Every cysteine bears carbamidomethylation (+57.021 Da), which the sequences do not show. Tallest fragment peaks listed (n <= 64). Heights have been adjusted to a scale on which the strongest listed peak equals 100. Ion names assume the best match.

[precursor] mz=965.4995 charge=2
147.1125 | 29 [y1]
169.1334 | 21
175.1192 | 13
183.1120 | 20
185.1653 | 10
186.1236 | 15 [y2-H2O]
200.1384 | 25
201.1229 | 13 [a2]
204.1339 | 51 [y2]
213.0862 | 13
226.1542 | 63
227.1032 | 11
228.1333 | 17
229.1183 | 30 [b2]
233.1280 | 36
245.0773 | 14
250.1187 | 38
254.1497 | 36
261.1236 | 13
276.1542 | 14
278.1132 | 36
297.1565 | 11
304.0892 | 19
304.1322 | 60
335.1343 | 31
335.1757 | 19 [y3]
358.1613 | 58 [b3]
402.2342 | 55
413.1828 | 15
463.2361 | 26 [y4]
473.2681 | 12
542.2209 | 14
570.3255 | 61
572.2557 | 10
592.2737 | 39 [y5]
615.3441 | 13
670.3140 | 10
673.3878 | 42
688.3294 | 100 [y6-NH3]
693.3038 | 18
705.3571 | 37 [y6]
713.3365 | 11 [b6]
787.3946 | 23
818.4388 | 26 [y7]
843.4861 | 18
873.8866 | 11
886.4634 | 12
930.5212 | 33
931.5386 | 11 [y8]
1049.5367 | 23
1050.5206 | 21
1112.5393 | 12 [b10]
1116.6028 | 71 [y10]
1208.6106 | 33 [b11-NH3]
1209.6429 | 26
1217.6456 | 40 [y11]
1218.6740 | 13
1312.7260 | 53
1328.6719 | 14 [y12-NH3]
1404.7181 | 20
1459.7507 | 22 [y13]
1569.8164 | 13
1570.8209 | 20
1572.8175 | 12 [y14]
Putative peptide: LDELNQTGQILLEQMGK [99%]
Theoretical neutral mass: 1928.9877 Da
Bond coverage: 13 of 16
Protein: Utrophin (UTRN, A0AAA9TJR2)
Location: 750-766
Order not fixed by the main ion series: L1-D2, N5-Q6, G8-Q9
Probably mixed in: ETEPYPVWSGLPSLQTK/2 at m/z 966.49, with y6 673.3878, y8 843.4861, y9 930.5212, y12 1312.7260

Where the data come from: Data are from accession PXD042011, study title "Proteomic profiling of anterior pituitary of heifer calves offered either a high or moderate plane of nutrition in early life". Organism: Bos taurus. The study asks how an enhanced plane of nutrition in early life affects the anterior pituitary proteome of heifer calves. Calves were fed a high or moderate plane of nutrition from 3 to 21 weeks of age. Anterior pituitary tissue was then harvested for label-free proteomics. Frozen pituitary tissue was bead-homogenised and the protein extracted, then digested with the PreOmics iST kit. Label-free LC-MS/MS used an M-Class UPLC coupled to a Q Exactive HF-X in random order. Proteins were quantified with MaxQuant. Recorded for this sample: material: anterior pituitary; time: 21 weeks of age. Cleaved with trypsin. Fragmented using HCD.